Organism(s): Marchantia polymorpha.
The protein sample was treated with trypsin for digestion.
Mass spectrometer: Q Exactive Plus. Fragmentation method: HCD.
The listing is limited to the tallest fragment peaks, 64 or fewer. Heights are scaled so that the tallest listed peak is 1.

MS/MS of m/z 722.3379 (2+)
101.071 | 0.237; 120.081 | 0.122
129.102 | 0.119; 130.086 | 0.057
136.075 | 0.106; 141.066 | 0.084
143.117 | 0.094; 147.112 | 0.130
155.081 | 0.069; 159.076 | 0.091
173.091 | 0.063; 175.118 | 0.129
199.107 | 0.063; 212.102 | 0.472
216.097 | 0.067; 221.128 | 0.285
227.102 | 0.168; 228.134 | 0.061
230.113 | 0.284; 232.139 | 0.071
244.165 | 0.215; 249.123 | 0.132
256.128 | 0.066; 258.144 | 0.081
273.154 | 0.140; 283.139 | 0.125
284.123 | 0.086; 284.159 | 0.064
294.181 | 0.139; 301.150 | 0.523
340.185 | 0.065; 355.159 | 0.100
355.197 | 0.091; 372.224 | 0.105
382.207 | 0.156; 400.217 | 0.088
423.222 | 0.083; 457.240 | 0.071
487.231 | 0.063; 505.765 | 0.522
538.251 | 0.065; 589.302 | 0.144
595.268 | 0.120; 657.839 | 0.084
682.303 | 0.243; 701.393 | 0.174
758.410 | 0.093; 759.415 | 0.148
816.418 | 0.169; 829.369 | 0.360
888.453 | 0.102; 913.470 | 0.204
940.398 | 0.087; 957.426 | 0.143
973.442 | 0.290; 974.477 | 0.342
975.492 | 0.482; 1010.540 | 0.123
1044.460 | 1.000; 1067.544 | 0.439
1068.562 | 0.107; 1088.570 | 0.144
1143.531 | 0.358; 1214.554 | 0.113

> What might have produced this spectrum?
GTAAVSQFSGDEFK (prob. 99%)

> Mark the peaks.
[(147.112, "y1"), (294.181, "y2"), (423.222, "y3"), (538.251, "y4"), (595.268, "y5"), (682.303, "y6"), (829.369, "y7"), (957.426, "y8"), (1044.460, "y9"), (1143.531, "y10"), (1214.554, "y11"), (159.076, "b2"), (230.113, "b3"), (301.150, "b4"), (400.217, "b5"), (129.102, "y1-18"), (130.086, "y1-17"), (940.398, "y8-17"), (141.066, "b2-18"), (212.102, "b3-18"), (283.139, "b4-18"), (382.207, "b5-18"), (273.154, "a4"), (372.224, "a5"), (155.081, "int. TA-18"), (173.091, "int. TA"), (216.097, "int. SQ"), (258.144, "int. AVS"), (101.071, "Imm-Q"), (120.081, "Imm-F")]

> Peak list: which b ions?
b2, b3, b4 and b5.

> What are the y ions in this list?
y1, y2, y3, y4, y5, y6, y7, y8, y9, y10 and y11.

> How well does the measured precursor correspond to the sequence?
Using the theoretical m/z of 722.3412, one obtains an error of -4.5 ppm.